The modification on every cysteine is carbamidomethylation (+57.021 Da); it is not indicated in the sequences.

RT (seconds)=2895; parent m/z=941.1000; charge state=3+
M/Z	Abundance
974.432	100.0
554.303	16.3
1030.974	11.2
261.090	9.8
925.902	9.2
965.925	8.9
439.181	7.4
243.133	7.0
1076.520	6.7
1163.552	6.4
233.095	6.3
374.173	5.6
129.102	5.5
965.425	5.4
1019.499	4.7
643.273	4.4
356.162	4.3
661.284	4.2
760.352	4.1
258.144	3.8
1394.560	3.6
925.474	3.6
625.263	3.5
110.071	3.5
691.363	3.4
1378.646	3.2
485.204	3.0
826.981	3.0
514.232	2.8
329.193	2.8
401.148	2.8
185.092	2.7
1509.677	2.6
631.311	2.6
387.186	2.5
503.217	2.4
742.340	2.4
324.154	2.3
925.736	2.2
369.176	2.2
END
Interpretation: EMLESAVLPPEDMSQSGPSGSHPQGPR isolated at M+1
Conf.: 90%
Mods: none | Formula: C117H186N34O43S2 | Source protein: Ribosomal RNA processing protein 1 homolog B (RRP1B, Q14684) | Protein positions: 485-511 | Taxon: Homo sapiens | Residues the ladder does not order: E1-M2, S5-A6, P10-D12, S14-Q15, P18-S21, P23-Q24, G25-R27
Interpreted peaks: 110.07 = imm H, 185.09 = int(PS), 233.10 = a2, 243.13 = int(LE), 258.14 = int(SAV), 261.09 = b2, 324.15 = int(PPE), 329.19 = y3, 356.16 = b3-18, 374.17 = b3, 387.19 = int(ESAV), 439.18 = int(PPED), 485.20 = b4-18, 503.22 = b4, 554.30 = y5, 643.27 = b6-18, 661.28 = b6, 691.36 = y6, 742.34 = b7-18, 760.35 = b7, 925.90 = y18^2, 965.43 = y19-18^2, 965.93 = y19-17^2, 974.43 = y19^2, 1019.50 = y10, 1030.97 = y20^2, 1076.52 = y11, 1163.55 = y12, 1378.65 = y14, 1509.68 = y15

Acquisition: The sample originates from Homo sapiens. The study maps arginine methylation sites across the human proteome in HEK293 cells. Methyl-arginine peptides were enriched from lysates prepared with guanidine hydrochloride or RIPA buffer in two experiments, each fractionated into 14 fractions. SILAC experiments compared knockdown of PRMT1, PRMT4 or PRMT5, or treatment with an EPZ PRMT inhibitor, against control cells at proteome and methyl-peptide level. Sample details: strain: HEK293; material: cells; extract: total proteome; method: SILAC labelling; fraction: 01. Digestion: trypsin. The fragments were produced by HCD.